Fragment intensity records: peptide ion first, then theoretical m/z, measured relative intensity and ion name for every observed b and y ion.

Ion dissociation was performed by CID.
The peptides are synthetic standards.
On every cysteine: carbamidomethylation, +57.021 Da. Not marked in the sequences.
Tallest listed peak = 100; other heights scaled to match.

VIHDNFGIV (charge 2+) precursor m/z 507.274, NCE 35
213.160 1 b2
231.170 4 y2
233.126 1 b4^2
288.192 1 y3
290.148 1 b5^2
350.219 2 b3
363.682 1 b6^2
392.193 8 b7^2
401.198 1 y7^2
435.260 41 y4
448.735 100 b8^2
457.740 1 y8^2
465.246 1 b4
549.303 1 y5
579.289 2 b5
664.330 1 y6
726.357 5 b6
783.378 33 b7
801.389 1 y7
896.462 72 b8
914.473 1 y8

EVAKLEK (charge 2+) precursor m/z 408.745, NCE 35
147.113 17 y1
214.629 1 b4^2
229.118 29 b2
259.171 11 y4^2
271.171 6 b5^2
276.155 98 y2
300.155 6 b3
335.692 5 b6^2
344.224 6 y6^2
389.239 94 y3
428.250 76 b4
517.334 6 y4
541.334 100 b5
588.372 25 y5
670.377 12 b6
687.440 10 y6

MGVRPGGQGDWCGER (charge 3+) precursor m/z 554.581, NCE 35
175.119 3 y1
181.095 1 y3^2
189.069 2 b2
261.110 3 y4^2
271.149 1 b5^2
288.138 2 b3
304.162 1 y2
328.171 1 b7^2
354.150 8 y5^2
361.183 9 y3
392.200 11 b8^2
411.664 4 y6^2
420.711 8 b9^2
440.174 6 y7^2
444.239 11 b4
478.224 17 b10^2
504.204 5 y8^2
521.214 20 y4
541.292 5 b5
561.225 1 y10^2
571.264 11 b11^2
598.313 2 b6
609.751 16 y11^2
651.279 10 b12^2
655.334 3 b7
679.790 4 b13^2
687.802 18 y12^2
707.293 16 y5
737.336 21 y13^2
744.311 6 b14^2
765.847 100 y14^2
783.393 11 b8
822.320 3 y6
840.414 3 b9
879.341 10 y7
955.441 5 b10
1007.400 1 y8
1121.443 1 y10
1141.521 1 b11
1218.496 1 y11
1301.551 1 b12

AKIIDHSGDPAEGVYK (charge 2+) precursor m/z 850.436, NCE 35
310.176 21 y2
313.223 2 b3
409.245 5 y3
411.727 1 b8^2
426.307 6 b4
466.266 11 y4
468.227 1 y9^2
469.241 3 b9^2
541.334 19 b5
553.285 2 b11^2
580.273 8 y11^2
595.309 5 y5
646.318 4 b13^2
666.346 2 y6
678.393 12 b6
694.328 9 y13^2
695.852 13 b14^2
750.870 12 y14^2
763.398 100 y7
765.425 14 b7
777.383 13 b15^2
822.447 12 b8
878.425 3 y8
935.447 11 y9
937.474 65 b9
1022.479 13 y10
1034.526 1 b10
1105.564 3 b11
1159.538 35 y11
1234.606 10 b12
1274.565 14 y12
1291.628 2 b13
1387.649 6 y13
1390.696 10 b14
1500.733 2 y14
1553.759 2 b15

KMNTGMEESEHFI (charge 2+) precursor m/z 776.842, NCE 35
260.143 1 b2
279.170 2 y2
332.151 1 b6^2
374.186 3 b3
381.177 1 y6^2
396.673 1 b7^2
416.229 6 y3
461.194 1 b8^2
475.233 2 b4
511.218 2 y8^2
532.255 2 b5
539.729 3 y9^2
545.272 3 y4
569.231 3 b10^2
590.253 2 y10^2
632.304 10 y5
637.761 66 b11^2
647.274 10 y11^2
663.295 9 b6
711.295 100 b12^2
712.795 24 y12^2
761.346 10 y6
792.338 4 b7
890.389 7 y7
921.380 8 b8
1008.412 5 b9
1021.430 2 y8
1078.451 9 y9
1137.455 21 b10
1179.499 4 y10
1274.514 8 b11
1293.542 10 y11
1424.582 10 y12

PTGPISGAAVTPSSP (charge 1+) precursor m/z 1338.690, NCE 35
387.187 1 y4
466.266 11 b5
488.235 2 y5
553.298 5 b6
587.304 1 y6
610.320 3 b7
658.341 1 y7
681.357 11 b8
729.378 1 y8
752.394 22 b9
786.399 1 y9
851.462 59 b10
873.431 5 y10
952.510 100 b11
986.515 1 y11
1049.563 3 b12
1083.568 4 y12
1136.595 11 b13
1140.589 13 y13
1223.627 68 b14
1241.637 2 y14

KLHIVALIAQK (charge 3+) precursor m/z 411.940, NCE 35
138.089 1 y2^2
147.113 5 y1
173.608 1 y3^2
190.126 1 b3^2
230.150 9 y4^2
242.186 2 b2
246.668 7 b4^2
275.171 3 y2
286.692 13 y5^2
296.202 87 b5^2
322.211 7 y6^2
331.721 36 b6^2
346.208 50 y3
371.745 18 y7^2
379.245 73 b3
388.263 71 b7^2
428.287 3 y8^2
444.805 23 b8^2
459.293 67 y4
480.324 8 b9^2
492.329 32 b4
496.816 3 y9^2
544.353 9 b10^2
553.358 9 y10^2
572.377 39 y5
591.398 8 b5
643.414 100 y6
662.435 11 b6
742.482 8 y7
775.519 8 b7
855.566 1 y8
888.603 1 b8
959.640 1 b9

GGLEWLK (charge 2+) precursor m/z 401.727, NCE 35
115.050 1 b2
147.113 21 y1
228.134 20 b3
260.197 19 y2
288.163 7 y4^2
344.705 100 y5^2
357.177 15 b4
373.216 17 y6^2
446.276 34 y3
543.256 13 b5
575.319 96 y4
656.340 45 b6
688.403 21 y5
745.424 1 y6

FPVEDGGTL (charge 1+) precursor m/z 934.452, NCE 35
344.197 10 b3
462.219 4 y5
473.239 54 b4
588.266 100 b5
591.262 40 y6
645.288 22 b6
690.330 10 y7
702.309 32 b7
787.383 36 y8
803.357 63 b8

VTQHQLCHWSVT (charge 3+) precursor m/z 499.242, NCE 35
201.123 2 b2
219.134 1 y2
297.653 1 b5^2
306.166 1 y3
315.156 1 y5^2
329.182 1 b3
354.195 1 b6^2
395.171 1 y6^2
434.211 1 b7^2
466.241 1 b4
492.245 1 y4
502.740 1 b8^2
515.742 1 y8^2
584.272 1 y9^2
594.299 1 b5
595.780 3 b9^2
629.304 1 y5
639.296 15 b10^2
648.301 6 y10^2
688.830 100 b11^2
698.825 6 y11^2
707.383 1 b6
789.335 1 y6
867.414 1 b7
902.419 1 y7
1004.473 1 b8
1030.477 1 y8
1167.536 1 y9
1190.552 1 b9
1277.584 1 b10

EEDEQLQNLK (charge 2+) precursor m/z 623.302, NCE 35
259.092 4 b2
260.197 16 y2
308.195 1 y5^2
372.224 1 y6^2
374.119 75 b3
374.240 75 y3
436.745 5 y7^2
494.259 9 y8^2
502.298 100 y4
503.162 26 b4
558.780 1 y9^2
615.382 81 y5
631.221 2 b5
743.441 45 y6
744.305 27 b6
872.363 20 b7
872.484 20 y7
986.406 4 b8
987.511 25 y8
1099.490 7 b9
1116.553 1 y9

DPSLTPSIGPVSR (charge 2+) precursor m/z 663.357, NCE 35
213.087 1 b2
262.151 1 y2
300.119 4 b3
358.208 1 y7^2
361.219 1 y3
406.735 2 y8^2
413.203 6 b4
457.259 3 y9^2
458.272 6 y4
513.801 1 y10^2
514.251 54 b5
515.294 24 y5
557.317 3 y11^2
605.843 4 y12^2
611.304 1 b6
628.378 3 y6
698.336 1 b7
715.410 2 y7
811.420 8 b8
812.462 100 y8
868.441 3 b9
913.510 51 y9
965.494 1 b10
1026.594 4 y10
1064.562 2 b11
1113.626 2 y11
1151.594 1 b12
1210.679 1 y12